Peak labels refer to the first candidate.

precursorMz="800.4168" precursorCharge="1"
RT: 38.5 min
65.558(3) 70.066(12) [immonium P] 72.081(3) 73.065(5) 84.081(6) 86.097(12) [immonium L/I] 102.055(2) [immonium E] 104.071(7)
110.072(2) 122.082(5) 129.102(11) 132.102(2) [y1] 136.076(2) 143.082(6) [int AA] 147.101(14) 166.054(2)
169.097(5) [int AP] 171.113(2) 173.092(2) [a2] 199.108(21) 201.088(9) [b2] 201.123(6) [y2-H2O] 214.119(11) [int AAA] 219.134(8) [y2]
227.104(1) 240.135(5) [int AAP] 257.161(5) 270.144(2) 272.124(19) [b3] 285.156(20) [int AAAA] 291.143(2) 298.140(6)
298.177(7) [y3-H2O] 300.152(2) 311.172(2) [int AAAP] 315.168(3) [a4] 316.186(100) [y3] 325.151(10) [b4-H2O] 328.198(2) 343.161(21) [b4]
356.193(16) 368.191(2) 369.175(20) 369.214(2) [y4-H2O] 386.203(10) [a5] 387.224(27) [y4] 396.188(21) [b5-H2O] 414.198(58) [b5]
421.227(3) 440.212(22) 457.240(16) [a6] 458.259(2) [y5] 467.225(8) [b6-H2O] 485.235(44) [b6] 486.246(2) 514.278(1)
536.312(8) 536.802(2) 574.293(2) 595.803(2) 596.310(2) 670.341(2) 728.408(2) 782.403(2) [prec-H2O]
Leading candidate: AEAAAAPSL, 80%; alternatively AEAAAAPTV, 15%
More than one sequence is compatible with the scan.
Observed mass: 799.410 Da

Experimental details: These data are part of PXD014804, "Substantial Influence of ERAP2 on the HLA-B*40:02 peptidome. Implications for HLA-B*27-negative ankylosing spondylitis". The sample was prepared from Homo sapiens. Proteolytic digestion was not part of the sample preparation. Instrument = Q Exactive; fragmentation = HCD.